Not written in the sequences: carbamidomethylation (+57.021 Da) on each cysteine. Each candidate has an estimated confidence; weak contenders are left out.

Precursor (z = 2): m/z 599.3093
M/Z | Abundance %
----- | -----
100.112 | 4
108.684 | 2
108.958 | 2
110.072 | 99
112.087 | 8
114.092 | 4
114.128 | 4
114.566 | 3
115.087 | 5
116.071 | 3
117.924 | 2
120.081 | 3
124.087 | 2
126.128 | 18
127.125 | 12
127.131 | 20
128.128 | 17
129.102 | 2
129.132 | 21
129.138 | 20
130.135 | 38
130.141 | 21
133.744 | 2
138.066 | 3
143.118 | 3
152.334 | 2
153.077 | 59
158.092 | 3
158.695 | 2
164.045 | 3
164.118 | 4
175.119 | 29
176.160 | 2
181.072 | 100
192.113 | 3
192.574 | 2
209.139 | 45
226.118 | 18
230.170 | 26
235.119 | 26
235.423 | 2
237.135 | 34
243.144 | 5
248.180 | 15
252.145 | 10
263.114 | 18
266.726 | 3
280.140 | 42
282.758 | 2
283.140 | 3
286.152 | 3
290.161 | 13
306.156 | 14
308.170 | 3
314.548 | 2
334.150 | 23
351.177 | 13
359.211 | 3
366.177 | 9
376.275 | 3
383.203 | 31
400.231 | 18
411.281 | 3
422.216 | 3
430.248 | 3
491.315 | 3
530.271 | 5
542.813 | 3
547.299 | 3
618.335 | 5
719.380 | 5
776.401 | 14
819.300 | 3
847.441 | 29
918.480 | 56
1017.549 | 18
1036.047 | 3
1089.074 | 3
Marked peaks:
* 175.119 = y1+
* 400.231 = y3+
* 547.299 = y4+
* 618.335 = y5+
* 719.380 = y6+
* 776.401 = y7+
* 847.441 = y8+
* 918.480 = y9+
* 1017.549 = y10+
* 181.072 = b1+
* 280.140 = b2+
* 351.177 = b3+
* 422.216 = b4+
* 158.092 = y1-NH3+
* 286.152 = y2-NH3+
* 383.203 = y3-NH3+
* 530.271 = y4-NH3+
* 153.077 = a1+
* 252.145 = a2+
* 226.118 = PQ internal
* 110.072 = immonium H
* 112.087 = immonium R-NH3
* 120.081 = immonium F
Leading candidate: [+43.0058]-HVAAGTAFPQR
P(correct): 99%
Formula: C52H80N18O15
Matched intensity: 54%
Bond coverage: 9 of 10
Species: Homo sapiens
Observed mass: 1196.604 Da
Residues whose order the peaks leave open: P9-Q10

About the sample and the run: The sample was taken from Homo sapiens. Recorded for this sample: strain: U1810; material: lung cancer cell line cells; time: 32 h after transfection; method: TMT-10plex, HiRIEF, Q Exactive. Digestion of the proteins employed trypsin. Frag. method: HCD.